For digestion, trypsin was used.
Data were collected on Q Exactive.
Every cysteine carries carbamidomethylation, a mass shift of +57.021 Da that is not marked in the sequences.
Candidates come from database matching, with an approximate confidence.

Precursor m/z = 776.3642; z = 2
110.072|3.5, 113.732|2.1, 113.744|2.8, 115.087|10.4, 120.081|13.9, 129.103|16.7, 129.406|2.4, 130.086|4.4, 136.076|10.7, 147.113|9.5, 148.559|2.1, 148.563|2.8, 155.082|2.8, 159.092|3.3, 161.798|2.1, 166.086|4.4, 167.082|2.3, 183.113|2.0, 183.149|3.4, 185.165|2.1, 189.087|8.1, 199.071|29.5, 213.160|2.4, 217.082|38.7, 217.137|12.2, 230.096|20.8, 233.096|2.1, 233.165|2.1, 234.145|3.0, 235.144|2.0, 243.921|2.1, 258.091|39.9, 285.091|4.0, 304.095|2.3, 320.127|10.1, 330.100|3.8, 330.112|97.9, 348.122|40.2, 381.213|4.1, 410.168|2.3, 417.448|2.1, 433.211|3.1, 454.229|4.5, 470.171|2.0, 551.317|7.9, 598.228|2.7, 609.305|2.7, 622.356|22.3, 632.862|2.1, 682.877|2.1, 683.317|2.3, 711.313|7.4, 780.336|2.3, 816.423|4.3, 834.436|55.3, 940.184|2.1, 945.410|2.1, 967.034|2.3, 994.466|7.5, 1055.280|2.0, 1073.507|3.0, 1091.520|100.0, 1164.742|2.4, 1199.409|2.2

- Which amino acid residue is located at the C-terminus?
  K = lysine.

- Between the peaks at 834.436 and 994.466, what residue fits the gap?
  The observed gap, 160.030, agrees with the residue mass of cysteine (C) with carbamidomethylation, 160.031.

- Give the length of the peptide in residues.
  14 residues.

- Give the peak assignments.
  imm. F at 120.081, y1-H2O at 129.103, y1-NH3 at 130.086, y1 at 147.113, a2 at 189.087, b2-H2O at 199.071, b2 at 217.082, int. PC-CO at 230.096, int. TM at 233.096, int. PC at 258.091, a3 at 320.127, b3-H2O at 330.112, b3 at 348.122, y3 at 381.213, int. PDAGL at 454.229, int. PCPD at 470.171, y5 at 551.317, int. PCPDAG at 598.228, y6 at 622.356, y8-H2O at 816.423, y8 at 834.436, y9 at 994.466, y10-H2O at 1073.507, y10 at 1091.520

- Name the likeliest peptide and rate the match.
  DTMIPCPDAGLSFK
Confidence in the match: 99%

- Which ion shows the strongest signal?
  m/z 1091.520 is identified as y10, representing the last 10 residues (PCPDAGLSFK), charge 1+.

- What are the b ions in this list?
  b2 and b3.

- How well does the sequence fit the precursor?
  Calc. m/z 776.3627, error +1.9 ppm.